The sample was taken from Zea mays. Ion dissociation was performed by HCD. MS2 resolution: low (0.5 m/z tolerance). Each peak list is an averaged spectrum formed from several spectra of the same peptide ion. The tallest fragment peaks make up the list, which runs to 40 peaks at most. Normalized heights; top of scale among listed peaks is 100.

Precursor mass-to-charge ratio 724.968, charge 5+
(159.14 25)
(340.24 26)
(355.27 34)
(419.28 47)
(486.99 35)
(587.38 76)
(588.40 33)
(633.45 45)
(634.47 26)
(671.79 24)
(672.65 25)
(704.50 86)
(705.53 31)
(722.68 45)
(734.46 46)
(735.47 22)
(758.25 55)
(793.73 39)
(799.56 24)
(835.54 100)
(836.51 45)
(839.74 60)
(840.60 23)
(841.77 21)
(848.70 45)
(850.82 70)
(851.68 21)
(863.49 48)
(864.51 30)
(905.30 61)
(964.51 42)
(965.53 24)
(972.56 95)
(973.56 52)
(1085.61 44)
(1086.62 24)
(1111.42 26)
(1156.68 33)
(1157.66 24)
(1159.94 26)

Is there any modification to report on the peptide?
Yes, namely oxidation on M2.

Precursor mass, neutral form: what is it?
In daltons, 3619.804, from (m/z − 1.00728) × 5.

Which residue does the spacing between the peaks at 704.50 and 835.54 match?
That is a gap of 131.04, so it matches methionine (M) (residue mass 131.04).

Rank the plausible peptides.
RM[Oxidation]DPAFETPNKPPPTLLNAATWALHMAGSSNLR
Estimated probability: 0.99

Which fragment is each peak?
y8 835.54
y9 972.56
y7 704.50
b5 587.38
y16++ 850.82
b16++ 905.30
y9 iso1 973.56
b7 863.49
b3 419.28
b6 734.46
y13++ 722.68
y6 633.45
b15++ 848.70
y8 iso1 836.51
y10 1085.61
b8 964.51
y15++ 793.73
y9++ 486.99
y11 1156.68
b5 iso1 588.40
y7 iso1 705.53
b7 iso1 864.51
y21++ 1111.42
y22++ 1159.94
Imm-W 159.14
b8 iso1 965.53
y10 iso1 1086.62
b6 iso1 735.47